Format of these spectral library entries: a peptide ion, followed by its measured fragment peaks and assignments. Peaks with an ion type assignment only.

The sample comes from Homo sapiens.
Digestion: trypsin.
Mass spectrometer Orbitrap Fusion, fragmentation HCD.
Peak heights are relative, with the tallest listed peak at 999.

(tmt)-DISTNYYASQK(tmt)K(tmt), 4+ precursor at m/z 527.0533
136.08,669 <immonium Y>
230.17,88 <intact tag>
345.20,44 <b1>
367.27,62 <y2²⁺>
376.28,124 <y1>
431.30,90 <y3²⁺>
458.28,94 <b2>
474.82,463 <y4²⁺>
501.33,42 <y5-H2O²⁺>
510.33,999 <y5²⁺>
545.31,165 <b3>
591.87,547 <y6²⁺>
628.35,87 <b4-H2O>
646.36,131 <b4>
673.40,125 <y7²⁺>
732.41,40 <a5>
742.39,61 <b5-H2O>
760.40,590 <b5>
895.47,54 <a6>
923.47,203 <b6>
Chance of being right: 99%

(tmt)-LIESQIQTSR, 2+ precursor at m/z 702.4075
175.12,316 <y1>
230.17,912 <intact tag>
315.26,325 <a1>
343.25,556 <b1>
456.34,258 <b2>
585.38,337 <b3>
693.40,409 <prec-H2O²⁺>
800.47,761 <b5>
819.43,458 <y7>
913.56,447 <b6>
948.47,573 <y8>
1041.61,264 <b7>
1061.56,999 <y9>
Chance of being right: 99%

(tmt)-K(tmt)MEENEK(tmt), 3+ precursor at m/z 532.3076
230.17,999 <intact tag>
294.22,222 <b1²⁺>
376.28,523 <y1>
424.26,280 <b3²⁺>
488.78,369 <b4²⁺>
526.30,329 <prec-H2O³⁺>
526.63,499 <prec-NH3³⁺>
610.33,190 <b6²⁺>
748.40,300 <y4>
877.45,224 <y5>
1008.49,225 <y6>
Chance of being right: 99%

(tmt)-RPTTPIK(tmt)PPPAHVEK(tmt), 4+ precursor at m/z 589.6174
110.07,492 <immonium H>
230.17,164 <intact tag>
363.20,81 <int. PPPA>
371.23,399 <y4²⁺>
376.28,267 <y1>
386.27,88 <b1>
418.28,89 <b7³⁺>
450.63,150 <b8³⁺>
482.98,108 <b9³⁺>
503.80,112 <y7²⁺>
505.32,916 <y2>
539.01,319 <b11³⁺>
552.32,231 <y8²⁺>
584.69,780 <b12³⁺>
585.11,75 <prec-H2O⁴⁺>
604.39,904 <y3>
617.72,165 <b13³⁺>
626.91,497 <b7²⁺>
660.73,80 <b14³⁺>
675.44,90 <b8²⁺>
741.45,160 <y4>
799.49,64 <b11-NH3²⁺>
808.01,999 <b11²⁺>
812.48,120 <y5>
876.54,116 <b12²⁺>
909.54,161 <y6>
1006.59,71 <y7>
Chance of being right: 99%